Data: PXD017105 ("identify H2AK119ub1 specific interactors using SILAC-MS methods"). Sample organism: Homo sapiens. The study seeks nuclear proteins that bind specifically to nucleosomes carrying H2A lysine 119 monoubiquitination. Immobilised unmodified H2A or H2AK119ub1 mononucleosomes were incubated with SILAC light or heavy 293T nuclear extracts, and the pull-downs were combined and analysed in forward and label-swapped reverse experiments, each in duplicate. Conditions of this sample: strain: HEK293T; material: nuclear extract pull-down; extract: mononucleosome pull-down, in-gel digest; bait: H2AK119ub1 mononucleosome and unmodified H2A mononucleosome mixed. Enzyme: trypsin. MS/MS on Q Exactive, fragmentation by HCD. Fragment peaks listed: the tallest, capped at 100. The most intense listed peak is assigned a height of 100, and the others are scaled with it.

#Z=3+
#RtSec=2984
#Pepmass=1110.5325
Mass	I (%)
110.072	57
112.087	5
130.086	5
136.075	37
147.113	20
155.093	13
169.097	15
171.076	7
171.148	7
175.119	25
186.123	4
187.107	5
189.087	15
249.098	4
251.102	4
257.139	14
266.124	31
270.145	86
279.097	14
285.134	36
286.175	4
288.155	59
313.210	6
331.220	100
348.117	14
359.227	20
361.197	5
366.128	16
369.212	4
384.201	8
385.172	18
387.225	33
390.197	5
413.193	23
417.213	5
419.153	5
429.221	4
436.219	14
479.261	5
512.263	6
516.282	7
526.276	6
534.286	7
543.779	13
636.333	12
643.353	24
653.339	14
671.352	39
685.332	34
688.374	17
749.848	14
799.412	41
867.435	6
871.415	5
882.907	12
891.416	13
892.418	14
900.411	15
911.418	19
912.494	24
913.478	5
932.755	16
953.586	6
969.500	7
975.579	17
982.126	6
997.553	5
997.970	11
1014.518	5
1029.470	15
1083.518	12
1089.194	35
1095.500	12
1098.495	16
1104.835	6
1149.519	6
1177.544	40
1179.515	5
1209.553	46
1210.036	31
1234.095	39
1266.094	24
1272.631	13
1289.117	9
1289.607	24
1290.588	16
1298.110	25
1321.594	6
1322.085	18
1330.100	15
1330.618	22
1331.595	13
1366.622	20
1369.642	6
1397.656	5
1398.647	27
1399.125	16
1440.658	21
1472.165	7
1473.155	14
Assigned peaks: 175.119: y1 | 331.220: y2 | 543.779: y9²⁺ | 1369.642: y12 | 685.332: y12²⁺ | 749.848: y13²⁺ | 1029.470: y18²⁺ | 1209.553: y22²⁺ | 1266.094: y23²⁺ | 1330.100: y24²⁺ | 1398.647: y25²⁺ | 1472.165: y26²⁺ | 189.087: b2 | 288.155: b3 | 387.225: b4 | 534.286: b5 | 671.352: b6 | 799.412: b7 | 912.494: b8 | 969.500: b9 | 1272.631: b12 | 313.210: y2-H2O | 429.221: y3-NH3 | 1177.544: y22-CH4SO²⁺ | 1234.095: y23-CH4SO²⁺ | 1298.110: y24-CH4SO²⁺ | 1321.594: y24-NH3²⁺ | 171.076: b2-H2O | 270.145: b3-H2O | 369.212: b4-H2O | 516.282: b5-H2O | 653.339: b6-H2O | 359.227: a4 | 643.353: a6 | 1089.194: precursor-CH4SO³⁺ | 1104.835: precursor-NH3³⁺ | 169.097: int(SV-H2O) | 187.107: int(SV) | 257.139: int(FH-CO) | 266.124: int(HQ) | 285.134: int(FH) | 286.175: int(SVV) | 384.201: int(VFH) | 413.193: int(FHQ) | 512.263: int(VFHQ) | 526.276: int(FHQL) | 110.072: imm. H | 112.087: imm. R-NH3 | 1322.085: y24-NH3²⁺ iso1
Interpretation: TSVVFHQLGTAMPM(+15.99)SVEEGPEC(+57.02)QGPVVDRR
Certainty: 0.90
Theoretical neutral mass: 3328.5639 Da
Precursor error: +3.5 ppm
Cleavages seen: 14 of 29
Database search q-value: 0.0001